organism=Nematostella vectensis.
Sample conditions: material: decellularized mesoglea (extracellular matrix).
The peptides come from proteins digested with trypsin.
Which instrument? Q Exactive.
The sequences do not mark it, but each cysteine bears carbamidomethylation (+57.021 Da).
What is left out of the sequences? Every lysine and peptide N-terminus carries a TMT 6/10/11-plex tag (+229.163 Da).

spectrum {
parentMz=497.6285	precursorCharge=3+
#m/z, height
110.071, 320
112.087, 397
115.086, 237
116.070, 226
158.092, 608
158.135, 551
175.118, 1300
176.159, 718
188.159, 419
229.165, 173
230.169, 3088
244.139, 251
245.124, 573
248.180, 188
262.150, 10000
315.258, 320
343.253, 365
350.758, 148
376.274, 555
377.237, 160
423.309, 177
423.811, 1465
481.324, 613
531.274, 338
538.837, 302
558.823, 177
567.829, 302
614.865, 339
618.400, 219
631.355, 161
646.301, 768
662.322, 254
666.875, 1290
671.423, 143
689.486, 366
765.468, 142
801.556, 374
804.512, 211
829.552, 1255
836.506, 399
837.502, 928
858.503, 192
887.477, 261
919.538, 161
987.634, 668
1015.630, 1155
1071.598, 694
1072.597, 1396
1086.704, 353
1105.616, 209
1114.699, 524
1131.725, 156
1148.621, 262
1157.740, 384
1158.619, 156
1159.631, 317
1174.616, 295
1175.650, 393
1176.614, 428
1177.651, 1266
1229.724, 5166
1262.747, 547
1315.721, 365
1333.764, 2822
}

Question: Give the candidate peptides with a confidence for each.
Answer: IKEWVDSR
Estimated probability: 0.99
Lower-ranked matches: none

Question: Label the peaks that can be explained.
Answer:
ion	m/z
y1 +R	175.118
y2 +S	262.150
y5 +WVD	662.322
y7 +KE	1148.621
b1 +I	343.253
b2 2+ +K	350.758
b3 +E	829.552
b4 +W	1015.630
b5 +V	1114.699
b6 +D	1229.724
y1-NH3	158.092
y2-H2O	244.139
y2-NH3	245.124
a1	315.258
a3	801.556
a4	987.634
a5	1086.704
imm. R-NH3	112.087
intact tag	230.169

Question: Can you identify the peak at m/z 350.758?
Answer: That peak, m/z 350.758, is b2 2+: the first 2 residues (IK), charge 2+.

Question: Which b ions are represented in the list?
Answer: b1, b2, b3, b4, b5 and b6.

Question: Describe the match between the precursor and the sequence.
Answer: m/z (calc) = 497.6292; error = -1.5 ppm.

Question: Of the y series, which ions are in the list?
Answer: y1, y2, y5 and y7.